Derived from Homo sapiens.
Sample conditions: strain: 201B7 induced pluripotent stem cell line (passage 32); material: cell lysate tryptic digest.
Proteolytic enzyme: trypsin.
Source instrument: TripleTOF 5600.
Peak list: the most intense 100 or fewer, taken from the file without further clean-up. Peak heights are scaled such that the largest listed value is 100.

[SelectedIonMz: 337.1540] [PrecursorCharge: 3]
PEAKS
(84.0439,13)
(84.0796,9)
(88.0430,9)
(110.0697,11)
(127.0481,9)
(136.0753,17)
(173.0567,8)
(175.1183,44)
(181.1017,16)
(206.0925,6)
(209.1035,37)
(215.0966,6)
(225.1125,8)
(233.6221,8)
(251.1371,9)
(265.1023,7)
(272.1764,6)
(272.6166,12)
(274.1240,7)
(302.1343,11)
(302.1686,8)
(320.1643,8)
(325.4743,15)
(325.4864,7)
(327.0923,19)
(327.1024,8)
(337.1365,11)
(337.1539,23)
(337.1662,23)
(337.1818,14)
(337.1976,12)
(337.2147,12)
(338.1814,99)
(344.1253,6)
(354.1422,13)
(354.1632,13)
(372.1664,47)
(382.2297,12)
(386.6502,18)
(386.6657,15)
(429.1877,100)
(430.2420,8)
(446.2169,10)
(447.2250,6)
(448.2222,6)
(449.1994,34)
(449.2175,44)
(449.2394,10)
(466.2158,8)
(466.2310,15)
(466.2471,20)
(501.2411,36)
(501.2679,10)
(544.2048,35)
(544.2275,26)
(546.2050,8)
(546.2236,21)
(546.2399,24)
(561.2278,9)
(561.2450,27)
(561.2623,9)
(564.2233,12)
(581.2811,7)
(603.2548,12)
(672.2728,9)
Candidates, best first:
- HAYGDQYR (good)
Modified residues: none | Mass error: -1.2 ppm | Matched intensity: 39% | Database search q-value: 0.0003 | Protein match: Isocitrate dehydrogenase [NADP] cytoplasmic (IDH1, O75874) | Position in protein: 133-140 | Species: Homo sapiens
Peaks accounted for:
b4 429.1877
b3 372.1664
y3-NH3 449.2175
y1 175.1183
b2 209.1035
b5 544.2048
p³⁺ 337.1539
y3 466.2471
immonium Y 136.0753
immonium Q-NH3 84.0439
b5²⁺ 272.6166
immonium H 110.0697
b6 672.2728
y3²⁺ 233.6221
internal GD 173.0567
y3-NH3²⁺ 225.1125
b4-H2O²⁺ 206.0925
b4²⁺ 215.0966